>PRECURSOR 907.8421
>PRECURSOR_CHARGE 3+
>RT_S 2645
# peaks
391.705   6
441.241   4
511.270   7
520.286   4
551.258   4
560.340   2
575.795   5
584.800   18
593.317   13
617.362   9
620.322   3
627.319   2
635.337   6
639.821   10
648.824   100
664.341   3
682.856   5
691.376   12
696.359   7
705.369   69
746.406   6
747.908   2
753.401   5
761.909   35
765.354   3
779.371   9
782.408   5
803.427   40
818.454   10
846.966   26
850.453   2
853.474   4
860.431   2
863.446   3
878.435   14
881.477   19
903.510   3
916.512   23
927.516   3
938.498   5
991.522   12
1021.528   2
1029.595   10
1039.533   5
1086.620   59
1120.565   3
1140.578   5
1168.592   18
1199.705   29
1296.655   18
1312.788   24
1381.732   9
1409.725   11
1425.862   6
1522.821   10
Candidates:
1) (+57.02)-RLGHNFVGTEQILLGLIGEGTGIAAK (prob. 55%)
2) RLGH(+57.02)NFVGTEQILLGLIGEGTGIAAK (prob. 15%)
3) none of these (prob. 30%)
The peaks do not settle the modification site.
Neutral mass: 2720.504 Da
Assignments (first sequence): [(648.824, "b11^2"), (705.369, "b12^2"), (1086.620, "y12"), (803.427, "y9"), (761.909, "b13^2"), (1199.705, "y13"), (846.966, "b15^2"), (1312.788, "y14"), (916.512, "y10"), (881.477, "b7"), (1168.592, "b10"), (584.800, "b10^2"), (1296.655, "b11"), (1409.725, "b12"), (818.454, "b14^2"), (639.821, "b11-H2O^2"), (1522.821, "b13"), (1029.595, "y11"), (1381.732, "a12"), (617.362, "y7"), (696.359, "b12-H2O^2"), (511.270, "b9-H2O^2"), (635.337, "b5"), (1425.862, "y15"), (746.406, "y8"), (391.705, "b6^2"), (575.795, "b10-H2O^2"), (938.498, "b8"), (782.408, "b6"), (1039.533, "b9"), (753.401, "b13-NH3^2"), (441.241, "b7^2"), (903.510, "b16^2"), (560.340, "y6"), (1021.528, "b9-H2O")]

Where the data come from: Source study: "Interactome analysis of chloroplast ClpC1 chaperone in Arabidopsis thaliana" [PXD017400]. The sample analysed here came from Arabidopsis thaliana. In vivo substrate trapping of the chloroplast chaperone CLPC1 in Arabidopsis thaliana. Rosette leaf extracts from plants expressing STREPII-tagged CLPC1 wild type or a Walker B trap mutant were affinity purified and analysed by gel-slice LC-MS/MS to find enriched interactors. Conditions of this sample: material: rosette leaf, StrepTactin affinity eluate. For digestion, trypsin was used. The instrument used was Q Exactive.